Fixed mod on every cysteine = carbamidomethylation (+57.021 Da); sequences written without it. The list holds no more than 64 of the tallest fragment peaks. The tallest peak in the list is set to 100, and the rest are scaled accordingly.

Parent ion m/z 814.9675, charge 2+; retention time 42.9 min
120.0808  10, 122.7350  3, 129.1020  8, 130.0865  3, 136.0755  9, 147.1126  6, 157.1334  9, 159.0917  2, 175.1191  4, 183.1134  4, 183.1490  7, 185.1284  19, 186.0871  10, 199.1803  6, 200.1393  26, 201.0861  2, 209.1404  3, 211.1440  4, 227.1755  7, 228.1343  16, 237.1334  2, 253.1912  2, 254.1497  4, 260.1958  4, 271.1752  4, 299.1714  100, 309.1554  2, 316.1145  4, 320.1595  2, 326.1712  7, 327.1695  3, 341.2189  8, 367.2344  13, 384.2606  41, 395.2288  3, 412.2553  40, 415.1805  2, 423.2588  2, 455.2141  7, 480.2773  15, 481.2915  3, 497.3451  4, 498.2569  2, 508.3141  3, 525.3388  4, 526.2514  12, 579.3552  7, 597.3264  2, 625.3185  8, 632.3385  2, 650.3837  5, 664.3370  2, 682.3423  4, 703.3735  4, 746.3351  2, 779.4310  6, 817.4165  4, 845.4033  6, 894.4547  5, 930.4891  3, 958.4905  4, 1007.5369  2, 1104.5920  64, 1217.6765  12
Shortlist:
1. LANIIPIDEAVGYLK | near certain, 99%
Modified residues: none
Molecular formula: C76H125N17O22
Theoretical neutral mass: 1627.9185 Da
Matched intensity: 85%
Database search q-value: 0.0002
Measured neutral mass: 1627.920 Da
Annotated peaks:
129.1020  y1-H2O
130.0865  y1-NH3
136.0755  immonium Y
147.1126  y1
157.1334  a2
183.1490  IP-CO internal
185.1284  b2
186.0871  AN internal
199.1803  II-CO internal
200.1393  NI-CO internal
201.0861  EA internal
211.1440  IP internal
227.1755  II internal
228.1343  NI internal
260.1958  y2
271.1752  a3
299.1714  b3
316.1145  DEA internal
320.1595  VGY internal
326.1712  PID internal
341.2189  NII internal
384.2606  a4
395.2288  b4-NH3
412.2553  b4
415.1805  DEAV internal
423.2588  y3
455.2141  PIDE internal
480.2773  y4
497.3451  a5
508.3141  b5-NH3
525.3388  b5
526.2514  PIDEA internal
579.3552  y5
625.3185  PIDEAV internal
650.3837  y6
779.4310  y7
894.4547  y8
1007.5369  y9
1104.5920  y10
1217.6765  y11

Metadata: Digestion of the proteins employed trypsin. Mass spectrometer Q Exactive HF, fragmentation HCD.